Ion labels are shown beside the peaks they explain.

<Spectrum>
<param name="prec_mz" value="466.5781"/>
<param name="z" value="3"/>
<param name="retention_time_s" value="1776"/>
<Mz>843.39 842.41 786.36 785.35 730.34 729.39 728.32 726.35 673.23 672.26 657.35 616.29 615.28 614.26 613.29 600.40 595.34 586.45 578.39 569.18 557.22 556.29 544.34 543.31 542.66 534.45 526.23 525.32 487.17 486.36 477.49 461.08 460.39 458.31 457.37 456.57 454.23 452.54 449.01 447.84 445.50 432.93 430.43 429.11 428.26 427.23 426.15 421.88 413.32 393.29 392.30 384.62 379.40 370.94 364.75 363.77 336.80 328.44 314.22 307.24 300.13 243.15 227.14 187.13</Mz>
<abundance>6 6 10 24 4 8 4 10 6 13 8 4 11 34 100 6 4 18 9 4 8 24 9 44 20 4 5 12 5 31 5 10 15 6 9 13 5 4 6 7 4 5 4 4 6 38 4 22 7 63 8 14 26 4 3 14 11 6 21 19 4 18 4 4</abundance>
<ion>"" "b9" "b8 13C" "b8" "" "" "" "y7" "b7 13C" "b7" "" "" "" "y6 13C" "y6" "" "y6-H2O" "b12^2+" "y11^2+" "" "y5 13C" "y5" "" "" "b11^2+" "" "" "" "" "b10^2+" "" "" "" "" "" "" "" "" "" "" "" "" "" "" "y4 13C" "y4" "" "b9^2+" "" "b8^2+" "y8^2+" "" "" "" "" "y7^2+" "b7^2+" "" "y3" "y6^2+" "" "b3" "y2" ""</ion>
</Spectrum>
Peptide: GGKPQFGLGELSAH
Match confidence: 99%
Molecular formula: C62H96N18O19; Matched intensity: 64%; Precursor neutral mass: 1396.712 Da; Order taken from the database: G1-K3, P4-F6, A13-H14

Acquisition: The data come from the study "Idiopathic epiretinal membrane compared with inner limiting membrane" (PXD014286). Sample: Homo sapiens. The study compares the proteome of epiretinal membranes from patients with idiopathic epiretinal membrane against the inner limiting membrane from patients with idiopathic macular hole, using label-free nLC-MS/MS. Recorded for this sample: material: epiretinal membrane; clinical group: idiopathic epiretinal membrane. The digest was prepared with trypsin. Instrument: Orbitrap Fusion; fragmentation: CID. Low-resolution MS/MS; allow 0.5 m/z on fragment masses.